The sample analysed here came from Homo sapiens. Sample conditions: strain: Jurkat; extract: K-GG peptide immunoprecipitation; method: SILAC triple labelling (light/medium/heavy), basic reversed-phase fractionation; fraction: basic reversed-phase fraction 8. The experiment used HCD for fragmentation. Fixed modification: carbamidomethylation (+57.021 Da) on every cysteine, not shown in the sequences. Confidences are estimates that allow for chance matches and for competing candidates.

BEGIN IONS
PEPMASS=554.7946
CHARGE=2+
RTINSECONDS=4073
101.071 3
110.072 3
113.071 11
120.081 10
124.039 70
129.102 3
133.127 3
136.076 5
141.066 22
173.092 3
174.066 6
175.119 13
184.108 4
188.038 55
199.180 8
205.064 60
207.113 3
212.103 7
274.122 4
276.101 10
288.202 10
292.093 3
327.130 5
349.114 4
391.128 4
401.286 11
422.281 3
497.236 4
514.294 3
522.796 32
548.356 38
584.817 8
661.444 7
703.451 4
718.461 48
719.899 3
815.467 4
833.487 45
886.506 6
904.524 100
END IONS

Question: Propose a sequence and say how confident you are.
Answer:
* GM(ox)ADGLFLLR (confident, 99%)

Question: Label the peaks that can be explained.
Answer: 904.52 -> y8; 205.06 -> b2; 718.46 -> y6; 833.49 -> y7; 548.36 -> y4; 522.80 -> p-CH4SO++; 141.07 -> b2-CH4SO; 175.12 -> y1; 401.29 -> y3; 120.08 -> imm(F); 276.10 -> b3; 288.20 -> y2; 661.44 -> y5; 212.10 -> b3-CH4SO; 886.51 -> y8-H2O; 327.13 -> b4-CH4SO; 497.24 -> b6-CH4SO; 391.13 -> b4